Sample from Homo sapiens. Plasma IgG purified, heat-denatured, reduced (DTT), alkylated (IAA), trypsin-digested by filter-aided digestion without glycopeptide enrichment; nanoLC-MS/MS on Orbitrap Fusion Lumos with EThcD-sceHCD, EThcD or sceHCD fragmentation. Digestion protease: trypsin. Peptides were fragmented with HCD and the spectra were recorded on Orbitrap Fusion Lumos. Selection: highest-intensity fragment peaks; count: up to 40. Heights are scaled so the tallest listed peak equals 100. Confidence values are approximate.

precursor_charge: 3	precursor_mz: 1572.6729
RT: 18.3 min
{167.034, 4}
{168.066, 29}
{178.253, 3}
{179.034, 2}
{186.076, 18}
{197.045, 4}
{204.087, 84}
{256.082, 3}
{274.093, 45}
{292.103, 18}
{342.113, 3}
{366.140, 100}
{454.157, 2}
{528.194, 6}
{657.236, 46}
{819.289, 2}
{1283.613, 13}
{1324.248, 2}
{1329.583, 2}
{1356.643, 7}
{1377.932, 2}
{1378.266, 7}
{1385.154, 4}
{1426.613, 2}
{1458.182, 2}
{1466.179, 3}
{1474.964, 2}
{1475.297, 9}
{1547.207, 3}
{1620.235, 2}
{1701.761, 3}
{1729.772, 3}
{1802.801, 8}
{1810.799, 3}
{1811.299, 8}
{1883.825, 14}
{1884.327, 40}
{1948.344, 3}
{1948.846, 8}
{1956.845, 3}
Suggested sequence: no reliable match
Neutral mass: 4714.997 Da